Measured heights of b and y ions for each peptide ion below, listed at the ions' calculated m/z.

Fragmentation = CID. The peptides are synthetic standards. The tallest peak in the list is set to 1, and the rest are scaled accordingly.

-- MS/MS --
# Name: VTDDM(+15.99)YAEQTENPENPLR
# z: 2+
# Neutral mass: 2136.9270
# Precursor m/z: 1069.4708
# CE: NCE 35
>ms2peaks
385.256 0.150 "y3", 499.299 0.150 "y4", 578.213 0.020 "b5", 628.341 0.020 "y5", 725.394 1.000 "y6"
741.276 0.050 "b6", 812.313 0.050 "b7", 839.437 0.430 "y7", 854.386 0.010 "y14^2", 911.899 0.020 "y15^2"
941.356 0.090 "b8", 968.480 0.160 "y8", 969.413 0.060 "y16^2", 1019.937 0.020 "y17^2", 1170.462 0.050 "b10"
1197.586 0.220 "y10", 1299.505 0.120 "b11", 1326.628 0.210 "y11", 1397.666 0.170 "y12", 1413.547 0.400 "b12"
1560.729 0.050 "y13", 1639.643 0.050 "b14", 1753.686 0.120 "b15", 1963.823 0.030 "b17"

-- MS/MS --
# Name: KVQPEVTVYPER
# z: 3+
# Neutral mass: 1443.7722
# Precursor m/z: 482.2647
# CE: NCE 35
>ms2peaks
201.111 0.050 "y3^2", 228.171 0.010 "b2", 282.642 0.250 "y4^2", 291.666 0.010 "b5^2", 304.162 0.020 "y2"
332.177 0.110 "y5^2", 341.200 0.040 "b6^2", 356.229 0.130 "b3", 382.701 0.270 "y6^2", 391.724 0.210 "b7^2"
401.214 0.510 "y3", 432.235 0.900 "y7^2", 441.258 0.480 "b8^2", 453.282 0.040 "b4", 522.790 0.320 "b9^2"
545.282 0.110 "y9^2", 564.278 1.000 "y4", 571.316 0.010 "b10^2", 582.325 0.050 "b5", 609.312 0.020 "y10^2"
663.346 0.130 "y5", 681.393 0.130 "b6", 764.394 0.130 "y6", 782.441 0.160 "b7", 881.509 0.170 "b8"
1044.572 0.010 "b9"

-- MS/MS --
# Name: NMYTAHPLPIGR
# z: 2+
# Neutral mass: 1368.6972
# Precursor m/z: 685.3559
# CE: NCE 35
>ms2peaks
246.091 0.020 "b2", 395.240 0.040 "y7^2", 409.154 0.080 "b3", 442.277 0.200 "y4", 464.721 0.010 "b8^2"
481.283 0.040 "y9^2", 510.202 0.030 "b4", 555.361 0.040 "y5", 562.814 0.300 "y10^2", 581.239 0.030 "b5"
628.334 0.050 "y11^2", 652.414 1.000 "y6", 718.298 0.340 "b6", 789.473 0.410 "y7", 815.350 0.020 "b7"
860.510 0.160 "y8", 928.435 0.150 "b8", 961.558 0.190 "y9", 1124.621 0.090 "y10", 1138.571 0.030 "b10"
1195.593 0.010 "b11"

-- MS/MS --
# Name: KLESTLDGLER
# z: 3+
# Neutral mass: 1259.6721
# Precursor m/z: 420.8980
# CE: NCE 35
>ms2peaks
175.119 0.149 "y1", 209.126 0.046 "y3^2", 229.634 0.046 "b4^2", 237.637 0.126 "y4^2", 242.186 0.057 "b2"
280.158 0.069 "b5^2", 295.151 0.563 "y5^2", 304.162 1.000 "y2", 336.700 0.506 "b6^2", 351.693 0.138 "y6^2"
371.229 0.264 "b3", 394.213 0.333 "b7^2", 402.217 0.057 "y7^2", 445.733 0.069 "y8^2", 458.261 0.023 "b4"
474.267 0.598 "y4", 479.266 0.253 "b9^2", 510.254 0.034 "y9^2", 543.787 0.057 "b10^2", 559.309 0.540 "b5"
566.796 0.011 "y10^2", 589.294 0.954 "y5", 672.393 0.391 "b6", 702.378 0.023 "y6", 787.420 0.057 "b7"
844.441 0.034 "b8"

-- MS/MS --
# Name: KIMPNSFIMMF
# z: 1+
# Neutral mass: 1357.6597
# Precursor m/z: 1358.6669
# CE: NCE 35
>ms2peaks
428.167 0.020 "y3", 541.251 0.030 "y4", 584.323 0.020 "b5", 671.354 0.030 "b6", 688.320 0.010 "y5"
818.423 0.150 "b7", 931.507 0.410 "b8", 986.447 0.360 "y8", 1062.547 0.470 "b9", 1117.488 0.220 "y9"
1193.588 1.000 "b10", 1230.572 0.020 "y10"

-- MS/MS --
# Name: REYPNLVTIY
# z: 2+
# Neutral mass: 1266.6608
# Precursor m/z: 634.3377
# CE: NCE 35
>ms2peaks
295.165 0.200 "y2", 396.213 0.267 "y3", 436.735 0.133 "b7^2", 449.214 0.067 "b3", 487.259 0.467 "b8^2"
495.281 0.133 "y4", 543.801 0.867 "b9^2", 773.394 0.267 "b6", 872.462 1.000 "b7", 973.510 0.533 "b8"
1086.594 0.200 "b9"

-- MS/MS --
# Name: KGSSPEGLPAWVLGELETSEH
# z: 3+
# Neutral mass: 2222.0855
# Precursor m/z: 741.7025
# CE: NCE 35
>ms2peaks
285.119 0.051 "y2", 360.188 0.013 "b4", 372.151 0.282 "y3", 427.224 0.026 "b9^2", 473.199 0.385 "y4"
507.741 0.128 "y9^2", 555.783 0.295 "b11^2", 557.275 0.115 "y10^2", 586.283 0.026 "b6", 602.242 0.423 "y5"
605.317 0.936 "b12^2", 643.305 0.013 "b7", 650.314 0.038 "y11^2", 661.859 1.000 "b13^2", 690.370 0.282 "b14^2"
715.326 0.192 "y6", 734.359 0.026 "y13^2", 754.891 0.115 "b15^2", 756.389 0.244 "b8", 811.433 0.577 "b16^2"
844.368 0.179 "y7", 875.954 0.603 "b17^2", 883.933 0.179 "y16^2", 901.390 0.859 "y8", 924.479 0.064 "b10"
975.976 0.013 "y18^2", 1014.474 0.167 "y9", 1110.558 0.064 "b11", 1113.542 0.051 "y10", 1209.626 0.077 "b12"

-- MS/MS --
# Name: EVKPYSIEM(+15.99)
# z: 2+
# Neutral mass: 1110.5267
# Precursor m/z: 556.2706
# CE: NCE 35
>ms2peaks
166.053 0.458 "y1", 229.118 0.083 "b2", 295.096 1.000 "y2", 357.213 0.125 "b3", 408.180 0.583 "y3"
409.226 0.125 "b7^2", 442.215 0.292 "y7^2", 473.748 0.125 "b8^2", 491.749 0.042 "y8^2", 495.212 0.542 "y4"
617.329 0.125 "b5", 658.275 0.083 "y5", 704.361 0.125 "b6", 755.328 0.875 "y6", 817.445 0.625 "b7"
883.423 0.333 "y7", 946.488 0.875 "b8"

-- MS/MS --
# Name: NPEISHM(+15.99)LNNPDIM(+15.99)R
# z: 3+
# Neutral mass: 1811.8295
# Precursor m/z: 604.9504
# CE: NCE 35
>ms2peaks
212.103 0.043 "b2", 322.154 0.032 "y2", 324.163 0.462 "y5^2", 339.664 0.011 "b6^2", 341.146 0.065 "b3"
381.184 0.108 "y6^2", 413.182 0.108 "b7^2", 435.238 0.118 "y3", 438.206 0.054 "y7^2", 454.230 0.054 "b4"
469.724 0.140 "b8^2", 494.748 0.032 "y8^2", 526.745 0.258 "b9^2", 541.262 0.021 "b5", 550.265 0.097 "y4"
568.265 0.097 "y9^2", 583.767 0.634 "b10^2", 632.293 0.011 "b11^2", 636.795 0.032 "y10^2", 647.318 1.000 "y5"
678.321 0.021 "b6", 680.311 0.280 "y11^2", 689.806 0.021 "b12^2", 736.853 0.301 "y12^2", 746.348 0.011 "b13^2"
761.361 0.269 "y6", 801.374 0.172 "y13^2", 819.866 0.032 "b14^2", 825.356 0.021 "b7", 849.901 0.032 "y14^2"
875.404 0.118 "y7", 938.440 0.086 "b8", 988.488 0.021 "y8", 1052.483 0.065 "b9", 1166.526 0.086 "b10"

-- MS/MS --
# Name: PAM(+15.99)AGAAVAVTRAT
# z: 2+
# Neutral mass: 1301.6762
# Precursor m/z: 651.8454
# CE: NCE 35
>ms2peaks
316.133 0.170 "b3", 347.204 0.100 "y3", 359.216 0.010 "y7^2", 387.170 0.110 "b4", 444.191 0.050 "b5"
448.251 0.290 "y4", 494.283 0.010 "y11^2", 515.228 0.210 "b6", 547.320 0.380 "y5", 556.798 0.800 "b12^2"
567.800 0.040 "y12^2", 586.265 0.250 "b7", 592.316 1.000 "b13^2", 603.319 0.050 "y13^2", 618.357 0.660 "y6"
685.334 0.280 "b8", 717.425 0.400 "y7", 756.371 0.210 "b9", 788.462 0.450 "y8", 855.439 0.160 "b10"
859.500 0.190 "y9", 916.521 0.340 "y10", 956.487 0.070 "b11", 987.558 0.300 "y11", 1112.588 0.010 "b12"
1134.594 0.080 "y12", 1205.631 0.020 "y13"